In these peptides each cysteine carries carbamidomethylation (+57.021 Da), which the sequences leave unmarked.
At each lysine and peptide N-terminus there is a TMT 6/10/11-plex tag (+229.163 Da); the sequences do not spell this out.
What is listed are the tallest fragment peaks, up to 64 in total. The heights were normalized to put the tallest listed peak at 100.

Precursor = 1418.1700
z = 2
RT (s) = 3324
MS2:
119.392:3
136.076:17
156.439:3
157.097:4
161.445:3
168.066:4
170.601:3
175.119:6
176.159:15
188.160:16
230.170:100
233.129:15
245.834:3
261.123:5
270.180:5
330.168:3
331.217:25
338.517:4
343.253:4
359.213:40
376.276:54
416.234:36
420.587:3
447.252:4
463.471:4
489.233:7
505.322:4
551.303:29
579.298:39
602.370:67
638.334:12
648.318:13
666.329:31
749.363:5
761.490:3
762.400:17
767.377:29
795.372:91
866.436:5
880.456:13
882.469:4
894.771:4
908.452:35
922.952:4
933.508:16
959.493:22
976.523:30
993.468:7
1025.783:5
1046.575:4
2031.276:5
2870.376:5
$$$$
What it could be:
1. EGYSELPYLDMESVCACPEK (very high, 99%)
PTMs: only the fixed ones
Chemical formula: C117[13C]8H193N25[15N]2O41S3
Precursor mass error: +1.3 ppm
Bond coverage: 11 of 19
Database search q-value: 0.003
Taxon: Mus musculus
Neutral mass: 2834.325 Da
Fragment ions:
mz,ion
376.28,y1
505.32,y2
602.37,y3
762.40,y4
993.47,y6
359.21,b1
416.23,b2
579.30,b3
666.33,b4
795.37,b5
908.45,b6
648.32,b4-18
331.22,a1
551.30,a3
638.33,a4
767.38,a5
880.46,a6
233.13,internal PY-28
261.12,internal PY
330.17,internal SEL
489.23,internal PYLD
136.08,immonium Y
230.17,cleaved tag

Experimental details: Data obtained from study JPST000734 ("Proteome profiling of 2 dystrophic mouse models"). The sample analysed here came from Mus musculus. Conditions of this sample: strain: C57BL/6 background; material: tibialis anterior muscle; health: mixed: healthy and Duchenne muscular dystrophy models; time: 16 weeks of age; multiplexed genotypes: wild type, mdx, mdx52 (3 mice each); fraction: IEF fraction 10. Proteins were subjected to digestion with trypsin. The fragmentation method was HCD, and the measurements were made on Q Exactive.